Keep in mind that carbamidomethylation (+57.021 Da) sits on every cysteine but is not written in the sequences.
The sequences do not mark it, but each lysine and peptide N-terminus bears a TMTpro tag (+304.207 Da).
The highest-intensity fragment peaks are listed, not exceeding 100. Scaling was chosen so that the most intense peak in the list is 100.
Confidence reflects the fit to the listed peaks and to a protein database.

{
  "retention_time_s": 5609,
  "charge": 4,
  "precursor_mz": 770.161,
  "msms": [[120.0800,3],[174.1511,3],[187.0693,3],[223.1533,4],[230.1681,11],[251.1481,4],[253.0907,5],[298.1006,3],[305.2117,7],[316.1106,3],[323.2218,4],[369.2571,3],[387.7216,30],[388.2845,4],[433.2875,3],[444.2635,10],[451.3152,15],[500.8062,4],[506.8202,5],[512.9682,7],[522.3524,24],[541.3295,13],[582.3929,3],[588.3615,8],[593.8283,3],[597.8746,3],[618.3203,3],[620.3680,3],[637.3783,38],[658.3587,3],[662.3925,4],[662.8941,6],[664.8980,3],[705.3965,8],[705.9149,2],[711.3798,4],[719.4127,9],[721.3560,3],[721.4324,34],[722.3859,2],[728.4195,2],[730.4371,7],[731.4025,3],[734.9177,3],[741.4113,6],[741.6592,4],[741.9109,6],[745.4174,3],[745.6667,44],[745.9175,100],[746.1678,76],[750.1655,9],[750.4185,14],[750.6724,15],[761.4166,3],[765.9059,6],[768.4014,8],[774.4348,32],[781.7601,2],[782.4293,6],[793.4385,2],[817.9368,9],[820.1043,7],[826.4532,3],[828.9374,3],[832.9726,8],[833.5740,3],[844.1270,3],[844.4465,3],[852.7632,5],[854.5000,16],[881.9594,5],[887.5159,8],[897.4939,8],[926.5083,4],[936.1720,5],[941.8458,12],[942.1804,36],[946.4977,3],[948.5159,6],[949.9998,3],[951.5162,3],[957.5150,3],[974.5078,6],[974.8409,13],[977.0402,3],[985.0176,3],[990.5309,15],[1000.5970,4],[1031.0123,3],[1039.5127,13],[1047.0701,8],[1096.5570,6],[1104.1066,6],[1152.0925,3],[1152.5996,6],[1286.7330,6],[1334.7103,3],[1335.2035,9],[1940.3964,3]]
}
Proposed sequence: KQFS(ph)LENVQEGEILHDAK, high
Modified residues: phosphorylation on S4 | Chemical formula: C115[13C]21H221N28[15N]6O43P | Share of listed intensity explained: 61% | Bonds covered: 15 of 17 | Protein: NEDD4-binding protein 1 (N4BP1, O75113) | Protein positions: 297-314 | Organism: Homo sapiens | Neutral mass: 3076.615 Da | Residues the ladder does not order: L5-E6, G11-E12
Explained peaks:
451.32 → y1
522.35 → y2
637.38 → y3
774.43 → y4
387.72 → y4 2+
887.52 → y5
444.26 → y5 2+
1000.60 → y6
500.81 → y6 2+
593.83 → y8 2+
658.36 → y9 2+
722.39 → y10 2+
828.94 → y12 2+
950.00 → y14 2+
369.26 → b1 2+
433.29 → b2 2+
506.82 → b3 2+
711.38 → b6 2+
768.40 → b7 2+
817.94 → b8 2+
881.96 → b9 2+
1039.51 → b12 2+
1152.60 → b14 2+
852.76 → b16 3+
541.33 → b4-H3PO4 2+
597.87 → b5-H3PO4 2+
662.39 → b6-H3PO4 2+
719.41 → b7-H3PO4 2+
832.97 → b9-H3PO4 2+
897.49 → b10-H3PO4 2+
990.53 → b12-H3PO4 2+
1031.01 → b12-NH3 2+
1047.07 → b13-H3PO4 2+
745.67 → parent-H3PO4 4+
765.91 → parent-NH3 4+
298.10 → internal-EGE-H2O
316.11 → internal-EGE
120.08 → immonium F
305.21 → tag ion
662.89 → b6-H3PO4 2+ isotope
745.92 → parent-H3PO4 4+ isotope
746.17 → parent-H3PO4 4+ 2nd isotope

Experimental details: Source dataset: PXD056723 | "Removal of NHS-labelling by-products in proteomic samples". Species listed for the study: Homo sapiens and Bos taurus. Sample details: strain: Expi293; material: cell line tryptic peptides; treatment: pooled quench conditions; extract: phosphopeptide enriched (Zr IMAC); pooled channels: Tris, hydroxylamine, methylamine quench. Digest: trypsin. Fragmentation: HCD; instrument: Orbitrap Ascend.